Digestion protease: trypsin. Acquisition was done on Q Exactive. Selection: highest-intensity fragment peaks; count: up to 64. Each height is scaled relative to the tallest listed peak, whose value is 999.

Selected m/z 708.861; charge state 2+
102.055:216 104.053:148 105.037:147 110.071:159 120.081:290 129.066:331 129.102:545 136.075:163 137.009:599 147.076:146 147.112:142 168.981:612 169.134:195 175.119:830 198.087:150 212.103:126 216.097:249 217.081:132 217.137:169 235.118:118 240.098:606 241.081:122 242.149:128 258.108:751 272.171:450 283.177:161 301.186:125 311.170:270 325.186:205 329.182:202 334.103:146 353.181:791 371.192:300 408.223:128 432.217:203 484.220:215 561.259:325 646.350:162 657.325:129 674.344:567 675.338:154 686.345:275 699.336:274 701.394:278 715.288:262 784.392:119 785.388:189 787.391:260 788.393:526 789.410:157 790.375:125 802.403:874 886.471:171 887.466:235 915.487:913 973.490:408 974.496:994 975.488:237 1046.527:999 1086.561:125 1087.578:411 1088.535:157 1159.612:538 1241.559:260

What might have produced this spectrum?
EQIMLQIEQER
Conf.: 0.99

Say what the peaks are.
1046.527: y8
915.487: y7
802.403: y6
175.119: y1
353.181: b3-H2O
258.108: b2
240.098: b2-H2O
674.344: y5
1159.612: y9
561.259: y4
371.192: b3
102.055: a1
484.220: b4-H2O
432.217: y3
104.053: M immonium
657.325: y5-NH3
242.149: int. QI
241.081: b2-NH3
784.392: y6-H2O
Likely co-fragmented peptide: GGTLLSVTGEVEPR [z=2] - b3 216.097, y2 272.171, b4 329.182, y6 686.345, y7 787.391, y9 973.490